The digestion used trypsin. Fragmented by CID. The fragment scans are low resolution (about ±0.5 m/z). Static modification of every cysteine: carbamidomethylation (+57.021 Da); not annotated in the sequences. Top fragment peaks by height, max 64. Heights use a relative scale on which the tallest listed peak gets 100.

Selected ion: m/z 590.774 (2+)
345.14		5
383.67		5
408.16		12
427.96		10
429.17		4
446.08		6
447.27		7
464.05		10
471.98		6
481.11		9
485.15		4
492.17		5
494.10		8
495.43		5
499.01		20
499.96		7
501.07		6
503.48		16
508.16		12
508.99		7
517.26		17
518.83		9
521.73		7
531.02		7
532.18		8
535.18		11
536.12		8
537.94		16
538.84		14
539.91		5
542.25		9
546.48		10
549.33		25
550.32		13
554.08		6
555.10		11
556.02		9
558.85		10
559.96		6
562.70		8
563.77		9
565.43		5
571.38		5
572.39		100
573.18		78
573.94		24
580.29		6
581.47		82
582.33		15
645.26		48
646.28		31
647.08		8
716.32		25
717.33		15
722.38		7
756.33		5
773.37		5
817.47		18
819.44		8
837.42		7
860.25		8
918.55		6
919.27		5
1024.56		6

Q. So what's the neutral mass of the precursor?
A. The expression (m/z − 1.00728) × 2 evaluates to 1179.533 Da.

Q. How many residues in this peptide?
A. It has 12 residues.

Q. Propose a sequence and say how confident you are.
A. GSAQDSNISSSK (confidence 0.99)

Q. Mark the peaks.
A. y4 = 408.16; y10^2 = 518.83; precursor-H2O^2 = 581.47; y7 = 722.38; b8-NH3 = 756.33; b8 = 773.37; y8-H2O = 819.44; y8 = 837.42; b9 = 860.25

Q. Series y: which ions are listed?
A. y4, y7, y8 and y10.

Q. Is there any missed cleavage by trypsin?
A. Missed sites: 0.

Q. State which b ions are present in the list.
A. b8 and b9.